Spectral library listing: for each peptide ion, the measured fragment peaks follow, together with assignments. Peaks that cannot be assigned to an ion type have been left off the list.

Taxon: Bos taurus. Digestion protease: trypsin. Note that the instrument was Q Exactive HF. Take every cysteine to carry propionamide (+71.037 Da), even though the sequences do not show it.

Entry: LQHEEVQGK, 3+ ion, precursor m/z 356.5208
74.06	15	y1(2+)
84.04	18	imm(E-18)
84.08	44	imm(K-17)
86.10	100	imm(L/I)
101.07	11	imm(Q)
102.06	13	imm(E)
110.07	20	imm(H)
129.10	42	y1-18
130.09	18	y1-17
147.11	34	y1
186.12	4	y2-18
204.13	17	y2
216.13	5	y4(2+)
314.18	5	y3-18
315.17	13	y3-17
332.19	7	y3
379.21	3	b3
413.71	9	y7(2+)
431.26	5	y4
468.73	24	y8-18(2+)
469.22	33	y8-17(2+)
560.31	4	y5
637.29	3	b5
689.34	9	y6
Match probability: 0.99

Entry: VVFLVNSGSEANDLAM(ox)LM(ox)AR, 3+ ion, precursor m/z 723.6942
171.15	83	a2
175.12	20	y1
186.09	8	int. AN
199.14	80	b2
202.08	12	int. NS
230.08	11	int. ND
233.16	26	int. FL-28
246.16	25	y2
261.16	34	int. FL
301.11	12	int. AND
329.19	11	y3-64
346.21	78	b3
360.23	32	int. VFL
362.68	11	y6(2+)
393.19	36	y3
431.30	21	a4
442.28	16	y4-64
459.30	64	b4
506.28	50	y4
558.36	27	b5
589.31	51	y5-64
653.31	64	y5
660.35	100	y6-64
672.40	8	b6
773.44	29	y7-64
837.43	31	y7
888.46	25	y8-64
952.46	26	y8
1002.51	23	y9-64
1066.51	25	y9
1137.53	12	y10
Match probability: 0.99

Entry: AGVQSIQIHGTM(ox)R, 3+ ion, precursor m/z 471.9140
101.07	80	a2
110.07	100	imm(H)
129.07	30	b2
175.12	55	y1
200.14	29	a3
228.13	54	b3
329.18	27	int. QSI
416.22	27	y4-64
421.20	18	y7-17(2+)
429.72	17	y7(2+)
480.22	43	y4
497.78	20	y9-64(2+)
529.77	57	y9(2+)
584.80	37	y10-18(2+)
585.29	81	y10-17(2+)
593.80	29	y10(2+)
617.28	55	y5
666.37	21	b7-18
730.36	24	y6
858.42	28	y7
Match probability: 0.99